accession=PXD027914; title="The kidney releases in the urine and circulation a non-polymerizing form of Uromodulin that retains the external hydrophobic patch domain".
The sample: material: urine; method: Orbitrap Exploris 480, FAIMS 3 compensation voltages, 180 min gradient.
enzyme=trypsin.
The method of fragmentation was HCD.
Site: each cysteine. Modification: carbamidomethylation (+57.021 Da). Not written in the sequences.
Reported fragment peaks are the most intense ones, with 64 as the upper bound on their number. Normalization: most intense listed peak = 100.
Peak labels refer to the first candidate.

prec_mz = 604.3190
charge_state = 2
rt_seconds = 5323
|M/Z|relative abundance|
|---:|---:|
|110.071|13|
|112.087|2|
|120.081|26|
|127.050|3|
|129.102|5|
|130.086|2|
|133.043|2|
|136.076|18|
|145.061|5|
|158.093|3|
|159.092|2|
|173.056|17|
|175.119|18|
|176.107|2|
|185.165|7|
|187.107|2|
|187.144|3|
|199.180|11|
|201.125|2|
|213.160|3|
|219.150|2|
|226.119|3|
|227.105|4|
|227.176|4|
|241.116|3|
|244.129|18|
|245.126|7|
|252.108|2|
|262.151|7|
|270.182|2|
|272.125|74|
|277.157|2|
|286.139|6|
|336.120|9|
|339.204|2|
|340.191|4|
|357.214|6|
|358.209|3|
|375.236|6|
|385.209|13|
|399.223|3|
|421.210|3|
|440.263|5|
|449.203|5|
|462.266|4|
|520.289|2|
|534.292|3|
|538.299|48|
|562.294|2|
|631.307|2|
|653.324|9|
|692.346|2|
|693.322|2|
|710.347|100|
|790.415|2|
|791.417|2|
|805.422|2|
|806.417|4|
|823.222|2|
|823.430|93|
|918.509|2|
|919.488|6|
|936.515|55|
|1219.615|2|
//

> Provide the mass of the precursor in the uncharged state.
1206.623 Da = 2 × (m/z − 1.00728).

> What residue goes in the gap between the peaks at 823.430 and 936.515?
The peaks are 113.085 apart, matching leucine or isoleucine (L/I) with residue mass 113.084.

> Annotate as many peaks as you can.
175.119 y1 +R | 262.151 y2 +S | 375.236 y3 +L | 538.299 y4 +Y | 653.324 y5 +D | 710.347 y6 +G | 823.430 y7 +L | 936.515 y8 +I | 173.056 b2 +DG | 272.125 b3 +V | 385.209 b4 +I | 158.093 y1-NH3 | 245.126 y2-NH3 | 358.209 y3-NH3 | 520.289 y4-H2O | 693.322 y6-NH3 | 805.422 y7-H2O | 918.509 y8-H2O | 919.488 y8-NH3 | 145.061 a2 | 244.129 a3 | 357.214 a4 | 185.165 internal VI-CO | 199.180 internal IL-CO | 201.125 internal LS | 213.160 internal VI | 227.176 internal IL | 270.182 internal GVI | 277.157 internal YL | 286.139 internal LGD | 336.120 internal GDY | 399.223 internal ILGD | 449.203 internal LGDY | 112.087 immonium R-NH3 | 136.076 immonium Y

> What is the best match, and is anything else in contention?
DGVILGDYLSR (99%)

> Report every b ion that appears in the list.
b2, b3 and b4.

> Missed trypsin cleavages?
No missed sites.

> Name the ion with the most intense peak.
Peak m/z 710.347 -> y6: the last 6 residues (GDYLSR), charge 1+.